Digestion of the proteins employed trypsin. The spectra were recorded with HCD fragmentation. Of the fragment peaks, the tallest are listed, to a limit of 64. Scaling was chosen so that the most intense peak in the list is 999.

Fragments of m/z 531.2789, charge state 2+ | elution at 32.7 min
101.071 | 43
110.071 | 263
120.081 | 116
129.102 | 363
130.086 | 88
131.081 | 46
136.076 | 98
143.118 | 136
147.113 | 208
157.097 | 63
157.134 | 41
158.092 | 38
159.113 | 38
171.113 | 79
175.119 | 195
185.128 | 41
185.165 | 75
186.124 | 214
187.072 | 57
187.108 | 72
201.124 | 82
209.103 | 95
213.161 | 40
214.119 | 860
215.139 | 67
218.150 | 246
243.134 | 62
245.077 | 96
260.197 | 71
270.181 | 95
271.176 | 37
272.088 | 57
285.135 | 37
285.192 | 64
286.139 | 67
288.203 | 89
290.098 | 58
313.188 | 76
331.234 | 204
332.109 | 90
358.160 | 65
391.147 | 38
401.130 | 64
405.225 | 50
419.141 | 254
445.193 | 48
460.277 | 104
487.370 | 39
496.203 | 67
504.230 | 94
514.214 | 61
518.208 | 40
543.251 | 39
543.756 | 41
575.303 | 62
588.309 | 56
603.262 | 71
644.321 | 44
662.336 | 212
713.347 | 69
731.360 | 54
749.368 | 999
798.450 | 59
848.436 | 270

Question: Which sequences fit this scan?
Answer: (carb)-GLVSSDELAK
Estimated probability: 99%

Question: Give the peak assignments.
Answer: 147.11 y1, 218.15 y2, 331.23 y3, 460.28 y4, 575.30 y5, 662.34 y6, 749.37 y7, 848.44 y8, 214.12 b2, 313.19 b3, 129.10 y1-H2O, 130.09 y1-NH3, 201.12 y2-NH3, 644.32 y6-H2O, 731.36 y7-H2O, 186.12 a2, 285.19 a3, 157.13 internal LA-CO, 159.11 internal VS-CO, 185.13 internal LA, 185.17 internal LV-CO, 187.11 internal VS, 213.16 internal LV, 215.14 internal EL-CO, 243.13 internal EL, 245.08 internal DE, 272.09 internal SSD-H2O, 290.10 internal SSD, 332.11 internal SDE, 358.16 internal DEL, 419.14 internal SSDE, 445.19 internal SDEL

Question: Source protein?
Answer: Spectrin alpha chain, non-erythrocytic 1 (SPTAN1, Q13813), residues 1360 to 1369.

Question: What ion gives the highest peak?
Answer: m/z 749.368 is due to y7, that is, the last 7 residues (SSDELAK), charge 1+.

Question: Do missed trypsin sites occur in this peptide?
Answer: Count: 0.

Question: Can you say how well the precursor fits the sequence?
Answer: Theoretical m/z 531.2773; mass error +3.0 ppm.